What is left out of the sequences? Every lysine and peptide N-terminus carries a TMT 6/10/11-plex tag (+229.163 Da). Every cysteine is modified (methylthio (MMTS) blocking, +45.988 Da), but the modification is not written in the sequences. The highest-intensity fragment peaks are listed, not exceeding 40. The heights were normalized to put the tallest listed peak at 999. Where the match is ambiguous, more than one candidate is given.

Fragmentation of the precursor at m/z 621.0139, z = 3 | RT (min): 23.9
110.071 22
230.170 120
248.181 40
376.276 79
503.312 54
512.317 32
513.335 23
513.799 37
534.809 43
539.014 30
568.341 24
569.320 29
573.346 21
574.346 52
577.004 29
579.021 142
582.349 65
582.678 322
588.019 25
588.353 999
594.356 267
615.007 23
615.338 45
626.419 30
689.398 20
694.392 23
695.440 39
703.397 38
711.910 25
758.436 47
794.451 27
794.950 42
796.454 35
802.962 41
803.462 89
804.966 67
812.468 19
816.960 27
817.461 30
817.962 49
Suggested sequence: VGSREPGRS(ph)LHK
Estimated probability: 99%
Alternatives: none in contention
Chemical formula: C71[13C]8H136N23[15N]2O24P | Theoretical neutral mass: 1860.0137 Da | Error: +3.3 ppm | Share of listed intensity explained: 50% | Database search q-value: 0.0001 | Protein match: Striated muscle-specific serine/threonine-protein kinase (Speg, Q62407) | Location: 2028-2039 | Measured neutral mass: 1860.020 Da | Stretches of unproven order: V1-E5, P6-R8
Fragment ions: Imm-H (110.071), whole tag (230.170), y_1 (376.276), y_7-H3PO4(2+) (503.312), y_2 (513.335), b_8(2+) (534.809), b_9-H3PO4(2+) (569.320), p-H3PO4(3+) (588.353), p-H2O(3+) (615.007), p-NH3(3+) (615.338), y_3 (626.419), y_10-H3PO4(2+) (689.398), b_11-H3PO4(2+) (694.392), y_4-H3PO4 (695.440), b_5 (758.436)

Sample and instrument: The sample under study is from Mus musculus. Recorded for this sample: strain: C57BL/6J; material: quadriceps muscle; extract: TiO2 phosphopeptide enrichment (acetyl-lysine flow-through); sex: male; mixed groups: young, aged, aged + Corylin, pooled reference. The proteins had been digested by trypsin. Measurements were performed with Orbitrap Fusion Lumos as the instrument.